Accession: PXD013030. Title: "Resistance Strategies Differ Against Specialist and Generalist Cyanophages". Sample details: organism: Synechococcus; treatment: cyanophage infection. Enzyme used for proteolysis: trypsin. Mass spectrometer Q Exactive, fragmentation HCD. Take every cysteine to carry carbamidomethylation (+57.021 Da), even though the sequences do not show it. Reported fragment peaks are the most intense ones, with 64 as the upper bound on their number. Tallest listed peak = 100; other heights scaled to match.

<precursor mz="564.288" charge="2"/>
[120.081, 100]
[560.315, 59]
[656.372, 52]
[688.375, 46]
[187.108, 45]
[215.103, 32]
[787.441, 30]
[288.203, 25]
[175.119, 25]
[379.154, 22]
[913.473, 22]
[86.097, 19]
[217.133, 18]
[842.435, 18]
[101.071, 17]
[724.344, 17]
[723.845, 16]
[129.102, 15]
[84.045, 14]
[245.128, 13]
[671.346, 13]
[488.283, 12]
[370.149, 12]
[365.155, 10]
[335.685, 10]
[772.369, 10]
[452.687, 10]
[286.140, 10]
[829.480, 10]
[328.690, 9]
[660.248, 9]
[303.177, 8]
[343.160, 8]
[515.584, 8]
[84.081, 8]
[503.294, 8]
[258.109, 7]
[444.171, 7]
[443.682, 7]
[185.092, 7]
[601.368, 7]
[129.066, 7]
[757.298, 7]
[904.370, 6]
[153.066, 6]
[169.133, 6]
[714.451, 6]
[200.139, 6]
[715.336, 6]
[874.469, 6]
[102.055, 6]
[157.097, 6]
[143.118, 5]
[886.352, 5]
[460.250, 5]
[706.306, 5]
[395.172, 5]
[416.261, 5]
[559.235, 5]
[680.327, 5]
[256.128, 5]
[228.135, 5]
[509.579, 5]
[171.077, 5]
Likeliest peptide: DVAGEPVGDLR (confidence 0.99)
PTMs: none | Elemental formula: C47H78N14O18 | Calculated monoisotopic mass: 1126.5619 Da | Matched intensity: 33% | Bond coverage: 7 of 10 | Precursor neutral mass: 1126.561 Da | Order not fixed by the main ion series: D1-V2, P6-V7, G8-D9
Identified fragments: 84.045 = imm(E-H2O) | 86.097 = imm(L/I) | 102.055 = imm(E) | 175.119 = y(1) | 187.108 = a(2) | 215.103 = b(2) | 228.135 = VAG internal | 258.109 = AGE internal | 286.140 = b(3) | 288.203 = y(2) | 328.690 = y(6)^2 | 343.160 = b(4) | 460.250 = y(4) | 656.372 = y(6) | 842.435 = y(8) | 913.473 = y(9)